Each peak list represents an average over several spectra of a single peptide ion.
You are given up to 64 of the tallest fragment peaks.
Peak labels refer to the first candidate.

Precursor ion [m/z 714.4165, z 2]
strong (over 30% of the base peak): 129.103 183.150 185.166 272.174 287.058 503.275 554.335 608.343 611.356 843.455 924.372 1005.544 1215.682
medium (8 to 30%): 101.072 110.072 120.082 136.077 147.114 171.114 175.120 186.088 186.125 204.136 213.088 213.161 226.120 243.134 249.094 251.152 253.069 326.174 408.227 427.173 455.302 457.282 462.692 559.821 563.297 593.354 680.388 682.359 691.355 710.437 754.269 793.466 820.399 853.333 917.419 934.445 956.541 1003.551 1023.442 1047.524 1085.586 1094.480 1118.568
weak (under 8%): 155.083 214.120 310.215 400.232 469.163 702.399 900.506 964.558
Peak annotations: y1 +R (175.120), y6 (793.466), y8 +PD (1005.544), y8++ (503.275), y9++ +L (559.821), y10 +P (1215.682), y10++ (608.343), b2 +VI (213.161), b3 +P (310.215), a2 (185.166), LPD internal (326.174), imm(Y) (136.077)
Proposed peptide: VIPLPDEYKVVR
Confidence: 0.90
Theoretical neutral mass: 1426.8184 Da | Backbone bonds with an ion: 5 of 11

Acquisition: organism=Escherichia coli. Fragmentation technique: HCD.